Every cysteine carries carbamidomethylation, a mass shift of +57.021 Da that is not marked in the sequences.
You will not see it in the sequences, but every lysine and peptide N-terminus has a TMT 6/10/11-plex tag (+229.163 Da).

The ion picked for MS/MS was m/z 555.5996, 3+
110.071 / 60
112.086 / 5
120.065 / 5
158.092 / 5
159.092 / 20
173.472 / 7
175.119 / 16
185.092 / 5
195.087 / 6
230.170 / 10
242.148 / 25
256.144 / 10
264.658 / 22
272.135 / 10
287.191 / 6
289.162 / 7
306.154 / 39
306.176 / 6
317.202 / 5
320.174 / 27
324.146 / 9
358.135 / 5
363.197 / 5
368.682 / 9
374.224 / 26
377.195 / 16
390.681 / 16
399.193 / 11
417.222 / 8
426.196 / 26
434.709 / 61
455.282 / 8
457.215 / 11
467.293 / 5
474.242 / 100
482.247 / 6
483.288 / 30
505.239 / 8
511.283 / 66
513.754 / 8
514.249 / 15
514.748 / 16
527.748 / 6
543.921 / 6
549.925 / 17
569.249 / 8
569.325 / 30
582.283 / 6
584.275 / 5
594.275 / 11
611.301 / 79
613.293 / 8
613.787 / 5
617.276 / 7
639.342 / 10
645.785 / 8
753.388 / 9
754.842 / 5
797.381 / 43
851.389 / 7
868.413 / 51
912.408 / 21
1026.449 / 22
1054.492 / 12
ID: SGHQNDWHGQNR [99%]
Mods: only the fixed ones
Chemical formula: C66[13C]4H102N25[15N]O22
Backbone bonds with an ion: 11 of 11
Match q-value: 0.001
Protein match: ATP-dependent RNA helicase DHH1 (CTHT_0018310, G0S2S5)
Residues: 489-500
Organism: Chaetomium thermophilum
Precursor neutral mass: 1663.777 Da
Residues the ladder does not order: none
Peak identities:
110.071 / 60 <imm. H>
112.086 / 5 <imm. R-NH3>
120.065 / 5 <?>
158.092 / 5 <y1-NH3>
159.092 / 20 <imm. W>
173.472 / 7 <?>
175.119 / 16 <y1>
185.092 / 5 <?>
195.087 / 6 <int(GH)>
230.170 / 10 <intact tag>
242.148 / 25 <?>
256.144 / 10 <b3²⁺>
264.658 / 22 <?>
272.135 / 10 <y2-NH3>
287.191 / 6 <?>
289.162 / 7 <y2>
306.154 / 39 <y5²⁺>
306.176 / 6 <?>
317.202 / 5 <b1>
320.174 / 27 <b4²⁺>
324.146 / 9 <int(WH)>
358.135 / 5 <int(QND)>
363.197 / 5 <?>
368.682 / 9 <b5-NH3²⁺>
374.224 / 26 <b2>
377.195 / 16 <b5²⁺>
390.681 / 16 <y6-NH3²⁺>
399.193 / 11 <y6²⁺>
417.222 / 8 <y3>
426.196 / 26 <b6-NH3²⁺>
434.709 / 61 <b6²⁺>
455.282 / 8 <?>
457.215 / 11 <y4-NH3>
467.293 / 5 <?>
474.242 / 100 <y4>
482.247 / 6 <?>
483.288 / 30 <a3>
505.239 / 8 <?>
511.283 / 66 <b3>
513.754 / 8 <?>
514.249 / 15 <?>
514.748 / 16 <?>
527.748 / 6 <b7²⁺>
543.921 / 6 <?>
549.925 / 17 <precursor-NH3³⁺>
569.249 / 8 <y9-NH3²⁺>
569.325 / 30 <?>
582.283 / 6 <?>
584.275 / 5 <?>
594.275 / 11 <y5-NH3>
611.301 / 79 <y5>
613.293 / 8 <?>
613.787 / 5 <?>
617.276 / 7 <?>
639.342 / 10 <b4>
645.785 / 8 <?>
753.388 / 9 <b5>
754.842 / 5 <?>
797.381 / 43 <y6>
851.389 / 7 <b6-NH3>
868.413 / 51 <b6>
912.408 / 21 <y7>
1026.449 / 22 <y8>
1054.492 / 12 <b7>

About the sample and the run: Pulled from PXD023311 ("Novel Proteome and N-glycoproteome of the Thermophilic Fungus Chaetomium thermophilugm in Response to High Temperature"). The sample comes from Thermochaetoides thermophila. The sample: strain: CGMCC 3.17990; material: mycelium; medium: CCM medium; time: 3 days growth; temperature: 30, 50 and 55 °C mixed in one TMT set; fraction: 4. The sample was digested using trypsin. The instrument in this experiment was Q Exactive Plus; ions were fragmented by HCD.